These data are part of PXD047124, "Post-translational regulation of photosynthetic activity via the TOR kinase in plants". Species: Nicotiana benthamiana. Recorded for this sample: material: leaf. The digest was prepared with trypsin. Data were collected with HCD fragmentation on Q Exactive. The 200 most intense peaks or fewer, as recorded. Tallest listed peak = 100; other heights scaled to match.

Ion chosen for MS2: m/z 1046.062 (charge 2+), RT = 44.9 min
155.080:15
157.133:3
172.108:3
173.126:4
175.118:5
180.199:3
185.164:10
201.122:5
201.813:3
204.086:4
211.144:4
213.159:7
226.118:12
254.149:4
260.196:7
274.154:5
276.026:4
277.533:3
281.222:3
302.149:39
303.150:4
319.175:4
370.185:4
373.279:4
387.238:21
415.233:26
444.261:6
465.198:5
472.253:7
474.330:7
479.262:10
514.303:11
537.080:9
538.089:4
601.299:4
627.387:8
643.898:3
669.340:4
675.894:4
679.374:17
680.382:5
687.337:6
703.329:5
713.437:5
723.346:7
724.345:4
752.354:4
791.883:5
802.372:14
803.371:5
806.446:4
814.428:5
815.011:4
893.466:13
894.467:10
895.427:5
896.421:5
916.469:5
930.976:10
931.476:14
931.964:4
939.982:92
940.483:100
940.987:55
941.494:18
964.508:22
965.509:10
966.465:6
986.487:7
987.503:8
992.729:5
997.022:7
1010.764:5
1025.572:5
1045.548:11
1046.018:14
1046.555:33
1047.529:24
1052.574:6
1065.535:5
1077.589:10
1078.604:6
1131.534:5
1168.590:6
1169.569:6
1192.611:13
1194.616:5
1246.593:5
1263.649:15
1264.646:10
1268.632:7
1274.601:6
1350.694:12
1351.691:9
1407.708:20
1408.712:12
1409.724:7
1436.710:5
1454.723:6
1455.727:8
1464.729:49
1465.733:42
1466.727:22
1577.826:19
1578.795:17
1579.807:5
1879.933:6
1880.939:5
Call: VLPGFLGGSADLASSNMTLLK
P(correct): 99%
Modifications: none
Elemental formula: C93H155N23O29S
Calculated mass: 2090.1082 Da
Intensity explained: 61%
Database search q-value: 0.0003
From protein: transketolase (LOC104229284, A0A1U7X152)
Protein positions: 449-469
Neutral mass: 2090.109 Da
Order not fixed by the main ion series: V1-L2, P3-F5, S15-M17, L20-K21
Peak labels: 155.080 [internal PG]; 185.164 [a2]; 211.144 [internal LP]; 213.159 [b2]; 260.196 [y2]; 302.149 [internal PGF]; 303.150 [internal PGF isotope]; 373.279 [y3]; 415.233 [internal LPGF]; 472.253 [internal PGFLG]; 474.330 [y4]; 514.303 [b5]; 627.387 [b6]; 806.446 [y7]; 893.466 [y8]; 894.467 [y8 isotope]; 930.976 [y19-18^2+]; 931.476 [y19-17^2+]; 939.982 [y19^2+]; 940.483 [y19^2+ isotope]; 940.987 [y19^2+ 2nd isotope]; 941.494 [y19^2+ 3rd isotope]; 964.508 [y9]; 965.509 [y9 isotope]; 987.503 [y20-18^2+]; 1077.589 [y10]; 1192.611 [y11]; 1263.649 [y12]; 1264.646 [y12 isotope]; 1350.694 [y13]; 1351.691 [y13 isotope]; 1407.708 [y14]; 1408.712 [y14 isotope]; 1409.724 [y14 2nd isotope]; 1464.729 [y15]; 1465.733 [y15 isotope]; 1466.727 [y15 2nd isotope]; 1577.826 [y16]